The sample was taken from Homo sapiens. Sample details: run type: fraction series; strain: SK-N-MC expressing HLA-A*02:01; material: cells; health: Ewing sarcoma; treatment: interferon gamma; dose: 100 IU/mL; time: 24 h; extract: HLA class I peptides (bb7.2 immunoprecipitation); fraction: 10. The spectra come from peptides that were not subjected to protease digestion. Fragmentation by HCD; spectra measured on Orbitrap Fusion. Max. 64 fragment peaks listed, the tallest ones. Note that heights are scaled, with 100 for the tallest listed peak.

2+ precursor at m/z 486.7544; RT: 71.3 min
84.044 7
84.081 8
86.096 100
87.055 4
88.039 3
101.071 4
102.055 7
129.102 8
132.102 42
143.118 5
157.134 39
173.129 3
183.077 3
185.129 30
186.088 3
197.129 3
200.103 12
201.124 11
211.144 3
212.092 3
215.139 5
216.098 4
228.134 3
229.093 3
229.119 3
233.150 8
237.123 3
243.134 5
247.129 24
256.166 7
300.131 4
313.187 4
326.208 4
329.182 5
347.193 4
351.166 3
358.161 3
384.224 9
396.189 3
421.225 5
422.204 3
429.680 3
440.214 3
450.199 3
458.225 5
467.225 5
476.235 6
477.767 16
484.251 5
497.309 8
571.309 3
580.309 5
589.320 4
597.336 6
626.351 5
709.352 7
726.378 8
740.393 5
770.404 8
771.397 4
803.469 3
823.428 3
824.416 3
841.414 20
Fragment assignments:
- immonium E-H2O, 84.044
- immonium L/I, 86.096
- immonium N, 87.055
- immonium D, 88.039
- immonium E, 102.055
- y1+, 132.102
- a2+, 157.134
- b2+, 185.129
- int AN, 186.088
- int LE-CO, 215.139
- int NL, 228.134
- int NN, 229.093
- y2-H2O+, 229.119
- int LE, 243.134
- y2+, 247.129
- b3+, 256.166
- int ANN, 300.131
- y3-H2O+, 358.161
- b5-NH3+, 467.225
- b5+, 484.251
- b6-NH3+, 580.309
- b6+, 597.336
- b7-NH3+, 709.352
- b7+, 726.378
Peptide: ALANNLEDI (prob. 99%)
PTMs: none | Calculated mass: 971.4924 Da | Matched intensity: 60% | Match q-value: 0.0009 | Source protein: Rabankyrin-5 (ANKFY1, Q9P2R3) | Location: 695-703 | Precursor neutral mass: 971.494 Da